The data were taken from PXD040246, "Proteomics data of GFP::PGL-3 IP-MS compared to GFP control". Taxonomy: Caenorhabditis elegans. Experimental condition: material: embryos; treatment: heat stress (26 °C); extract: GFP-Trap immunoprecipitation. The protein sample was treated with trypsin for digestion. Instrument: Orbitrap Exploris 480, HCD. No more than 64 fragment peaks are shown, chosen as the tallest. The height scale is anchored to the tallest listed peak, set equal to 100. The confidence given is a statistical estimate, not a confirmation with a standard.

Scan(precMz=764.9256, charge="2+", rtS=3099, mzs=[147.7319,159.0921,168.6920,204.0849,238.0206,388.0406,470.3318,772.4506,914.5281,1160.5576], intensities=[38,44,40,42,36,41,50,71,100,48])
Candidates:
- MGVDLVAASTNPLIK 0.60
Observed mass: 1527.837 Da
Marked peaks:
* 914.5281 = y9
* 772.4506 = y7
* 470.3318 = y4